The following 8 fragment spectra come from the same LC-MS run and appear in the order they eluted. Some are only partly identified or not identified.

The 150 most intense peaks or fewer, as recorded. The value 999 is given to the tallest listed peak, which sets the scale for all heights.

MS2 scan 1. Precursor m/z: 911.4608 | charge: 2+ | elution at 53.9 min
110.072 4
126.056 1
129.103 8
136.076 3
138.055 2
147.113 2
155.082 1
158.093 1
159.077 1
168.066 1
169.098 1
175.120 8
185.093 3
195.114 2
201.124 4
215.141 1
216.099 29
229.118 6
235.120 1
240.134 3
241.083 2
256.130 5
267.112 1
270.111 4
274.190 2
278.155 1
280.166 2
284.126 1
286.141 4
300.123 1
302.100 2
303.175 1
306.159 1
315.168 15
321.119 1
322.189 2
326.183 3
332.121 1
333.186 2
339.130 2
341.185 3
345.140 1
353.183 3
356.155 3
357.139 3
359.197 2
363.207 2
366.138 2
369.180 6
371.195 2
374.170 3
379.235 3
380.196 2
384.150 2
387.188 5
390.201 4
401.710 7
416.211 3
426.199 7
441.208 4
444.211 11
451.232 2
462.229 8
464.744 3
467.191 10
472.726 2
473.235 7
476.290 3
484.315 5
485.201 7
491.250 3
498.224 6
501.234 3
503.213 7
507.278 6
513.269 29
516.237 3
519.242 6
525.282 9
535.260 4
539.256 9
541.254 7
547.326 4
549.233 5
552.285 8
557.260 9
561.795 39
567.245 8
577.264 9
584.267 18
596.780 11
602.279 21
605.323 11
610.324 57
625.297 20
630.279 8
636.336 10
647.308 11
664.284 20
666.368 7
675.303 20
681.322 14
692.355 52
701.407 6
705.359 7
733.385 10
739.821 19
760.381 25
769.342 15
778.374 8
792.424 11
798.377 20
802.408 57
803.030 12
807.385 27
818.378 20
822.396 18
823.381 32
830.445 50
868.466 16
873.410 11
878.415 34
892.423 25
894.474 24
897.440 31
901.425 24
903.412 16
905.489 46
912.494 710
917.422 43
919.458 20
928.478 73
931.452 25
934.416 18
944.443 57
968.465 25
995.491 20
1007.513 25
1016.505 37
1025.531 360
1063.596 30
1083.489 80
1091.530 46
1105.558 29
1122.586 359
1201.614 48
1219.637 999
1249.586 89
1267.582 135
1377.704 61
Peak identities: y1-H2O at 129.103, y1 at 147.113, GT internal at 159.077, PA internal at 169.098, PP internal at 195.114, VE-CO internal at 201.124, b2 at 216.099, VE internal at 229.118, GTP internal at 256.130, VEG internal at 286.141, b3 at 315.168, GTPP internal at 353.183, PPPA internal at 363.207, LQE internal at 371.195, PPAL internal at 379.235, VEGT internal at 387.188, y4 at 390.201, b4-H2O at 426.199, b4 at 444.211, y9++ at 464.744, a5 at 473.235, PPPAL internal at 476.290, b5 at 501.234, y10++ at 513.269, y5 at 519.242, y11++ at 561.795, b6-H2O at 584.267, b6 at 602.279, y12++ at 610.324, y6-NH3 at 630.279, PPALQE internal at 636.336, y6 at 647.308, b7-H2O at 681.322, y7 at 760.381, b8-H2O at 778.374, y9 at 928.478, y10-H2O at 1007.513, y10 at 1025.531, y11-NH3 at 1105.558, y11 at 1122.586, y12 at 1219.637, y14 at 1377.704
Best match: SQVEGTPPPPALQEGEGK isolated at M+1
Match probability: 99%
Also possible: -

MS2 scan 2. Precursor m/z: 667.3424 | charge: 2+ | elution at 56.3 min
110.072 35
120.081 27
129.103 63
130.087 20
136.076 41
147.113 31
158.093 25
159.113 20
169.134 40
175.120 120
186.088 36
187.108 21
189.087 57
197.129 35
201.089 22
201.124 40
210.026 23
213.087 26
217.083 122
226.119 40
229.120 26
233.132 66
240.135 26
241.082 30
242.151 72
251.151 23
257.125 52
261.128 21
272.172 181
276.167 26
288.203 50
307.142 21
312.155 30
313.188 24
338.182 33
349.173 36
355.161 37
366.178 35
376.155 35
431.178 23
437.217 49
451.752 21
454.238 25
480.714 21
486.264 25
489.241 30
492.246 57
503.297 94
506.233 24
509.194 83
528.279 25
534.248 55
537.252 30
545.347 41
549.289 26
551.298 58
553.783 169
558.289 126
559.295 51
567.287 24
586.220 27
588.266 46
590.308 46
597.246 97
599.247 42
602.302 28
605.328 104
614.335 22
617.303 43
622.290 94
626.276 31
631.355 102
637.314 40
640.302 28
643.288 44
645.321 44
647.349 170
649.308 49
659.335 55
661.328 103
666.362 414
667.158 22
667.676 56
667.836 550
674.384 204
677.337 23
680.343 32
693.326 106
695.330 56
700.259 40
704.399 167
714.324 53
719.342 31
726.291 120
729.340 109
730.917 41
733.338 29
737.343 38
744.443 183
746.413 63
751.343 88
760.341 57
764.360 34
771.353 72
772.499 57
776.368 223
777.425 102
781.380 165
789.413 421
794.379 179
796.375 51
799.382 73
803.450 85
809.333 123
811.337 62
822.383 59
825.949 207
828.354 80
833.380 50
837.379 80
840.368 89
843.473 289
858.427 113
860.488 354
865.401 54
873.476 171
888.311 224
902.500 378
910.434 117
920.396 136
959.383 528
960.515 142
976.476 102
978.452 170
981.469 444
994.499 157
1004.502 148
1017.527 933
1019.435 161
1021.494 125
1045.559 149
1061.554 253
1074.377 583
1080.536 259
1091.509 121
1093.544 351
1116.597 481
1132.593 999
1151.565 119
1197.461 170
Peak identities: y1-NH3 at 158.093, y1 at 175.120, a2 at 189.087, b2 at 217.083, b4 at 431.178, y7++ at 451.752, y4 at 545.347, y5 at 674.384, y6 at 789.413, y7 at 902.500, y8 at 1017.527, y9 at 1116.597
Best match: SEVDLDEEIKR isolated at M+1
Match probability: 99%
Also possible: -

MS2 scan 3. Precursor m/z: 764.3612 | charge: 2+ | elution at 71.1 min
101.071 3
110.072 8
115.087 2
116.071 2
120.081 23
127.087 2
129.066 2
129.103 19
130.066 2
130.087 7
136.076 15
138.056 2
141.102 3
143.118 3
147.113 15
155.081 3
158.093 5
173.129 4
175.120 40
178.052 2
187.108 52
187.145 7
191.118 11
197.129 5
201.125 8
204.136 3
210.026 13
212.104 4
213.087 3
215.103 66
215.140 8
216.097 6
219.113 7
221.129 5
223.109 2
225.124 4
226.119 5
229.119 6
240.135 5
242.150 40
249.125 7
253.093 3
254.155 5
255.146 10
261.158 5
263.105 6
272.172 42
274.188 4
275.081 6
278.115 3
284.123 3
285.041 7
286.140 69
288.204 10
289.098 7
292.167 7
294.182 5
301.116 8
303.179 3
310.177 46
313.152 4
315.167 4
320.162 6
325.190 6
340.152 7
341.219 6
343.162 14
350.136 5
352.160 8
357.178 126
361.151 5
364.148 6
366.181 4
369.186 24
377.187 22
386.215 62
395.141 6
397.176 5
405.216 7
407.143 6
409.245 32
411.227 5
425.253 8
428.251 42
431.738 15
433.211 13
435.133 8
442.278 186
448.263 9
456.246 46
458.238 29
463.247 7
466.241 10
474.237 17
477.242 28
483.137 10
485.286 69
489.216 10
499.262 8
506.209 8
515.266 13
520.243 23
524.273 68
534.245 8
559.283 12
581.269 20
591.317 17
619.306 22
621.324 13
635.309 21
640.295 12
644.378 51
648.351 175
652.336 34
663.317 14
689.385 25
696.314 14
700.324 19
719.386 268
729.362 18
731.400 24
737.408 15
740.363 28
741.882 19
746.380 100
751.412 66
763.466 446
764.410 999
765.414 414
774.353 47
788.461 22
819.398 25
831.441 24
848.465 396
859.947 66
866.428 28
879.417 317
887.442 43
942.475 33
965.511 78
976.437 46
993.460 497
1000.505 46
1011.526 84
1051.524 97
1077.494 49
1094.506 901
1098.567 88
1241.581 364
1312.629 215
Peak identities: imm. F at 120.081, imm. Y at 136.076, y1-NH3 at 158.093, y1 at 175.120, a2 at 187.108, AF-CO internal at 191.118, NP internal at 212.104, b2 at 215.103, TN internal at 216.097, AF internal at 219.113, FT-CO internal at 221.129, FT internal at 249.125, y2-NH3 at 255.146, y2 at 272.172, NC[Carbamidomethyl] internal at 275.081, b3 at 286.140, AFT internal at 320.162, y3-NH3 at 369.186, y3 at 386.215, C[Carbamidomethyl]AY internal at 395.141, a4 at 405.216, b4 at 433.211, YVNP internal at 474.237, y4 at 485.286, y5 at 648.351, y6 at 719.386, y7 at 879.417, y8-NH3 at 976.437, y8 at 993.460, y9 at 1094.506, y10 at 1241.581
Best match: DVAFTNC[Carbamidomethyl]AYVNPR isolated at M+1
Match probability: 99%
Also possible: -

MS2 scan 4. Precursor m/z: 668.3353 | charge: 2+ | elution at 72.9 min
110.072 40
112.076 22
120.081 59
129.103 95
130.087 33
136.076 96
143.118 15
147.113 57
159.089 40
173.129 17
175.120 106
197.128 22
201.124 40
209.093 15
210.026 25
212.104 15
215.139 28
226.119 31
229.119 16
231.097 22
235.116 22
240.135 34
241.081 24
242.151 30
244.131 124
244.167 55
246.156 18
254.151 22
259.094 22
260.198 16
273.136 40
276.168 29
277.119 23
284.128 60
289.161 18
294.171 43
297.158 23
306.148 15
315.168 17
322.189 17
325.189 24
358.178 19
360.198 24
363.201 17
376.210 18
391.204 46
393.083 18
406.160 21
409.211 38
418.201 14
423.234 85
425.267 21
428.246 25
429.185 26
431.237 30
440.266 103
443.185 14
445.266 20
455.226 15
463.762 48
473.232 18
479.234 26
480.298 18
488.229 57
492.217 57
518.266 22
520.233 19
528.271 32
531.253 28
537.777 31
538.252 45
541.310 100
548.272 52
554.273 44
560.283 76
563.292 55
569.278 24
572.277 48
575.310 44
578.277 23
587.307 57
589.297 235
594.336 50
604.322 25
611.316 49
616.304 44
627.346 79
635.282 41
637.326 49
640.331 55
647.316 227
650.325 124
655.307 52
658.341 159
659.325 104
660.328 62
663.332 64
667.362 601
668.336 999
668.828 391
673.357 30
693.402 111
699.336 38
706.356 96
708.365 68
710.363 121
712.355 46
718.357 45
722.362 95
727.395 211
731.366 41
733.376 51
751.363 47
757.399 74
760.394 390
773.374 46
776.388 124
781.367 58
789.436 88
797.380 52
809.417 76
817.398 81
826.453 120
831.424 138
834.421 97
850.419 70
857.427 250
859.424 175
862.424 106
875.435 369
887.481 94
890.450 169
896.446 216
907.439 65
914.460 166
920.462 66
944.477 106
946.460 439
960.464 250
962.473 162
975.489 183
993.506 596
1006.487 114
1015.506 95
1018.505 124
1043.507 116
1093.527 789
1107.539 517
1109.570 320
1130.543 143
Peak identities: imm. F at 120.081, y1 at 175.120, a3 at 244.131, y2 at 276.168, y3 at 423.234, y4 at 538.252, y5 at 637.326, precursor-H2O++ at 659.325, b8 at 699.336, y6 at 708.365, b9-NH3 at 781.367, y7 at 809.417, y8 at 896.446, y9-H2O at 975.489, y9 at 993.506
Best match: N[Deamidated]GVAPSTAVDFTR
Match probability: 85%
Also possible: -

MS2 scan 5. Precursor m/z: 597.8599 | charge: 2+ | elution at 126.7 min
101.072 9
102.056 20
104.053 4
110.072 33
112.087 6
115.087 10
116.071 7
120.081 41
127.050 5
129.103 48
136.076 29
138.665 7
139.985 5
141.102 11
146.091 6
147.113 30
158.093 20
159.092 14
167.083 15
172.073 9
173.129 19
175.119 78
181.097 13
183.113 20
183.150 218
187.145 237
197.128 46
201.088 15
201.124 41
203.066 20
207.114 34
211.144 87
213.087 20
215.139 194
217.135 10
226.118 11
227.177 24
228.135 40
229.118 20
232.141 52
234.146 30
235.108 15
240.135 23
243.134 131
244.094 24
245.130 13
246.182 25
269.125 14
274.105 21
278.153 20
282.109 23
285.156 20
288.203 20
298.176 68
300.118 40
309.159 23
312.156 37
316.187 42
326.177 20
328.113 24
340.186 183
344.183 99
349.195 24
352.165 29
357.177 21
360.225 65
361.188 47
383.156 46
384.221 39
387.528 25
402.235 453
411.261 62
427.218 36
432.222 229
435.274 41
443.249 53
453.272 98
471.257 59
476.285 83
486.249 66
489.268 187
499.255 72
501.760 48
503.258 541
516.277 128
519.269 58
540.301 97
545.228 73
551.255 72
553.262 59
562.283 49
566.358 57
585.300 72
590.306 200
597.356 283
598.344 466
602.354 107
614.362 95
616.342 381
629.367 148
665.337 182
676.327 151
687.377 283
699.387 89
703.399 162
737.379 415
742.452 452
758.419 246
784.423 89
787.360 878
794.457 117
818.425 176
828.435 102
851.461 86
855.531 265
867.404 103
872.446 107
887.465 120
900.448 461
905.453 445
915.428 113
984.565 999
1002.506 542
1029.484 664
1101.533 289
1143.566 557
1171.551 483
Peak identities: imm. E at 102.056, y1-H2O at 129.103, y1 at 147.113, a2 at 183.150, b2 at 211.144, y2 at 234.146, b3 at 340.186, y4-H2O at 384.221, y4 at 402.235, b4 at 453.272, y5-NH3 at 499.255, y5 at 516.277, b5 at 566.358, y6 at 629.367, y7 at 742.452, y8 at 855.531, y9 at 984.565
Best match: PIEILLNPASK
Match probability: 99%
Also possible: -

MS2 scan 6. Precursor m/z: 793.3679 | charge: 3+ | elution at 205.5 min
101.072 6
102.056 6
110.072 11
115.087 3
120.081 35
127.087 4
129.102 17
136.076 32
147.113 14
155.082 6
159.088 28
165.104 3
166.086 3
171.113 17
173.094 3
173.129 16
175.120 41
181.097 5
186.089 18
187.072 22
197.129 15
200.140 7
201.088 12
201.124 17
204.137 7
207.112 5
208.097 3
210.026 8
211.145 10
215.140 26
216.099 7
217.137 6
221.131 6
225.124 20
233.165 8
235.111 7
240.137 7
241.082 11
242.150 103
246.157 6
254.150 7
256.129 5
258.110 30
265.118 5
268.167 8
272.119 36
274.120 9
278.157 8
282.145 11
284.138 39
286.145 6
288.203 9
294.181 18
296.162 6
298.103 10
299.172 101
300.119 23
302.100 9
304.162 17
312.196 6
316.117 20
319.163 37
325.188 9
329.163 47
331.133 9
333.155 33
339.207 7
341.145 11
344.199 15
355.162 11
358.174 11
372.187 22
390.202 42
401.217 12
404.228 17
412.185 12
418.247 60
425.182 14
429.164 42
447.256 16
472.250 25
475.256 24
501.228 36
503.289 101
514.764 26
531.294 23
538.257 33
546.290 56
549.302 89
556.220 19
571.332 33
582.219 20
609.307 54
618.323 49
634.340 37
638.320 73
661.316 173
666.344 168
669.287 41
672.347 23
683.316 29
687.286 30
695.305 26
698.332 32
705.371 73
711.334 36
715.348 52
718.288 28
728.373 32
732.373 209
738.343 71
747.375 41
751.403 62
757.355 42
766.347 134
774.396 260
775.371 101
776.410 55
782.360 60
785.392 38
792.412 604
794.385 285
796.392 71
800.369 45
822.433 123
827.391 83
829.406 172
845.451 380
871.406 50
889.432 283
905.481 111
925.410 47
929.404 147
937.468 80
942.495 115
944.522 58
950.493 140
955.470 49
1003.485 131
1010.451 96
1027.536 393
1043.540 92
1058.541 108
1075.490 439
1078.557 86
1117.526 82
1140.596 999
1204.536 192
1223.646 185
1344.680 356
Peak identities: imm. E at 102.056, y1 at 175.120, b2 at 187.072, b3 at 258.110, EEG-H2O internal at 298.103, GED internal at 302.100, y2 at 304.162, EEG internal at 316.117, y8-NH3++ at 501.228, y9++ at 538.257, y4 at 546.290, y5 at 661.316, b8-H2O at 669.287, b8 at 687.286, y6 at 774.396, b9-H2O at 782.360, b9 at 800.369, y7-H2O at 871.406, y7 at 889.432, y9 at 1075.490, y10 at 1204.536
Best match: ADAAADATLLEEEGEDLDELER isolated at M+3
Match probability: 99%
Also possible: -

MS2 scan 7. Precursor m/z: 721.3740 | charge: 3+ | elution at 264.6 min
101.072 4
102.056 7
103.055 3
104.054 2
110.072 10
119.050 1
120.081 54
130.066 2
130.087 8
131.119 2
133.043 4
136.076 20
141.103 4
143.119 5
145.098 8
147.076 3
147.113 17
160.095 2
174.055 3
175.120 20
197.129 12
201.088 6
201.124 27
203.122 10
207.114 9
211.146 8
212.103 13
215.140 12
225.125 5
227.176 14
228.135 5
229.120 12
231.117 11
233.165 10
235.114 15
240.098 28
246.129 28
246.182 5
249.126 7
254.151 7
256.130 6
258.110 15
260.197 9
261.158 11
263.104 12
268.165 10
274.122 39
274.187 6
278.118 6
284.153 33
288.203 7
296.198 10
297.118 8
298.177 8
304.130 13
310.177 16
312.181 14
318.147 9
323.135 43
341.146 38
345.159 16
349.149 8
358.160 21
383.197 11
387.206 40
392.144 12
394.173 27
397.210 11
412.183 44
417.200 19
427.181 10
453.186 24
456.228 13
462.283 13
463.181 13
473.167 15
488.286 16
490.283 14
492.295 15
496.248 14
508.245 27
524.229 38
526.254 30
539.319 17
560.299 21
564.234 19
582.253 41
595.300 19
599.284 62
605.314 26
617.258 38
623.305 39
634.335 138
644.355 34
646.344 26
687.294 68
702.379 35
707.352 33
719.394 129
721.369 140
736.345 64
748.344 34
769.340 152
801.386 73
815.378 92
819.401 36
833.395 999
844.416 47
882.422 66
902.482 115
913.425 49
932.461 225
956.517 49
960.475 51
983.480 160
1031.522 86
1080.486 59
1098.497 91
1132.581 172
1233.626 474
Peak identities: imm. Q at 101.072, a1 at 102.056, imm. H at 110.072, y1-NH3 at 130.087, imm. C(cam) at 133.043, imm. Y at 136.076, y2-NH3++ at 147.076, y1 at 147.113, VP internal at 197.129, TV internal at 201.124, IT internal at 215.140, LI internal at 227.176, b2-H2O at 240.098, LC[Carbamidomethyl]-CO internal at 246.129, b2 at 258.110, LC[Carbamidomethyl] internal at 274.122, VVP internal at 296.198, y2 at 310.177, b3-H2O at 341.146, ALC[Carbamidomethyl] internal at 345.159, LC[Carbamidomethyl]L internal at 387.206, b4-H2O at 412.183, y6++ at 417.200, PHW[Dioxidation] internal at 453.186, PHW[Dioxidation]A internal at 524.229, b5-NH3 at 526.254, y4-NH3 at 582.253, y4 at 599.284, PHW[Dioxidation]AY internal at 687.294, precursor+++ at 721.369, y5 at 736.345, y6 at 833.395, y15++ at 902.482, y7 at 932.461, y8 at 1031.522, y9 at 1132.581, y10 at 1233.626
Best match: EQTALC[Carbamidomethyl]LITTVVPHW[Dioxidation]AYK
Match probability: 85%
Also possible: -

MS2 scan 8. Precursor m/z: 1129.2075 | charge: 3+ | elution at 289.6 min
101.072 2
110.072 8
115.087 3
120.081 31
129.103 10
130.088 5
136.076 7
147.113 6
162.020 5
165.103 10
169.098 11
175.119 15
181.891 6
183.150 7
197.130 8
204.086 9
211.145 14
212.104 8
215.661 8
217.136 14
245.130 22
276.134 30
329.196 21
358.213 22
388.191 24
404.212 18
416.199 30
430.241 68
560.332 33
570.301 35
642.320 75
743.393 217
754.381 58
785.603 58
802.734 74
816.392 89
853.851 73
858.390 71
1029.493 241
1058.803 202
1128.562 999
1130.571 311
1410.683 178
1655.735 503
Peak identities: imm. Q at 101.072, imm. H at 110.072, imm. F at 120.081, imm. Y at 136.076, y3++ at 165.103, y1 at 175.119, b2 at 276.134, y3 at 329.196, b4-H2O at 416.199, y4 at 430.241, y6 at 642.320, y8 at 816.392, b8-H2O at 858.390, y19++ at 1029.493
Best match: FQSALEEASSYLPAFHDDGELFISSPDTPGR isolated at M+2
Match probability: 60%
Also possible: -

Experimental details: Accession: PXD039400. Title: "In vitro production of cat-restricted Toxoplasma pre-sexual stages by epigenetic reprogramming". The study covers Homo sapiens and Toxoplasma gondii RH. Experimental condition: strain: RH AP2XII-1 mAID / AP2XI-2 mAID; material: infected human foreskin fibroblast cells; genotype: AP2XII-1 and AP2XI-2 conditional double knockdown (auxin-inducible degron); treatment: indole-3-acetic acid (AP2 depletion); time: 48 h; medium: DMEM with 10% fetal bovine serum. The peptides come from proteins digested with trypsin. The experiment used Q Exactive HF as its mass spectrometer.